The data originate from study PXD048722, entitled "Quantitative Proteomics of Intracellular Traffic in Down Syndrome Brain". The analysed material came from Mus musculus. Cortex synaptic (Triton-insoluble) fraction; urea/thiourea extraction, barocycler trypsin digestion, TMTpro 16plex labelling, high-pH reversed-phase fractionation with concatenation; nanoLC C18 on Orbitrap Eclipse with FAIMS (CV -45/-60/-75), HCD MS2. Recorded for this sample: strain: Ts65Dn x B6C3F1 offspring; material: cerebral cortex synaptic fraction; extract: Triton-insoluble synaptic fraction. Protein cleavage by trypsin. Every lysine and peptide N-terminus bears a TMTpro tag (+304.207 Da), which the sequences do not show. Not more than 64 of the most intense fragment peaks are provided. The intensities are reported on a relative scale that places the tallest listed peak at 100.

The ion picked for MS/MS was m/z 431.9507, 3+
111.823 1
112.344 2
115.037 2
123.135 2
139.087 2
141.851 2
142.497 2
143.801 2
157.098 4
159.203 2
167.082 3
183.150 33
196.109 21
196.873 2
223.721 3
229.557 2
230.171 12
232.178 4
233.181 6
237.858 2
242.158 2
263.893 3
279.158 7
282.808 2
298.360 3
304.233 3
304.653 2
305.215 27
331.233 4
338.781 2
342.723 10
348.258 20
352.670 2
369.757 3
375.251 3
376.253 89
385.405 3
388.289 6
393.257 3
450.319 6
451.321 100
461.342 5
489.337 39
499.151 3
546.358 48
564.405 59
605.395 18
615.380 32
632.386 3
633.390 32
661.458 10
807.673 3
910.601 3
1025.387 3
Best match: ALGSPLK
How sure: 98%
Mods: only the fixed ones; Theoretical neutral mass: 1292.8313 Da; Matched intensity: 72%; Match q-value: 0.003; Source protein: MAP7 domain-containing protein 2 (Map7d2, A2AG50); Protein positions: 252-258; Species: Mus musculus; Neutral mass: 1292.830 Da
Fragment matches:
intact tag 305.215
y3^2 331.233
a1 348.258
b1 376.253
y1 451.321
a2 461.342
b2 489.337
b3 546.358
y2 564.405
a4 605.395
b4-H2O 615.380
b4 633.390
y3 661.458